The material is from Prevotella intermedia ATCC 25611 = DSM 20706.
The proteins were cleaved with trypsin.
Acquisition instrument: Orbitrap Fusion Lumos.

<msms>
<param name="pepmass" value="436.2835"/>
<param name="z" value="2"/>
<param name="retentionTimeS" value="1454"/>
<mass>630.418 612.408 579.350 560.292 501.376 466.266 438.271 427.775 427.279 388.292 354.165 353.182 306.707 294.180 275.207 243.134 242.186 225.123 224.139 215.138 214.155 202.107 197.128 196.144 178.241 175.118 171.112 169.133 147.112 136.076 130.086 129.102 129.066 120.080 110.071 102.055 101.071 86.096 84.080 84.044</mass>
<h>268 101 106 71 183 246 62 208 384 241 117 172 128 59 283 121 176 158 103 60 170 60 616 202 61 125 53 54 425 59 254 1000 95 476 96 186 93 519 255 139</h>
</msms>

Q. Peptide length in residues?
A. Residues: 7.

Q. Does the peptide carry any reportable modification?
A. No modifications to list.

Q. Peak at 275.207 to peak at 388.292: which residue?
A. The spacing comes out at 113.085. That corresponds to leucine or isoleucine (L/I), residue mass 113.084.

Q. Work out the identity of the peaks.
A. 147.112 (y1); 275.207 (y2); 388.292 (y3); 501.376 (y4); 630.418 (y5); 129.102 (y1-H2O); 130.086 (y1-NH3); 612.408 (y5-H2O); 306.707 (y5-H2O++); 224.139 (b2-H2O); 225.123 (b2-NH3); 353.182 (b3-H2O); 354.165 (b3-NH3); 466.266 (b4-H2O); 579.350 (b5-H2O); 101.071 (a1); 214.155 (a2); 427.279 (precursor-H2O++); 427.775 (precursor-NH3++); 215.138 (internal-IE-CO); 242.186 (internal-LK); 243.134 (internal-IE); 84.044 (imm(E-H2O)); 84.080 (imm(K-NH3)); 86.096 (imm(L/I)); 102.055 (imm(E))

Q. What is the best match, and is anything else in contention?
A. QIEILKK
Confidence: almost certain

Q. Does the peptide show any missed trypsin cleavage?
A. 1 left uncut: after K6.

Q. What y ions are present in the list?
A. y1, y2, y3, y4 and y5.

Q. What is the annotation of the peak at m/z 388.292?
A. The ion at m/z 388.292 is y3, corresponding to the last 3 residues (LKK), charge 1+.

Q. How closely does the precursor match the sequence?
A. Calculated m/z 436.2842 implies an error of -1.6 ppm.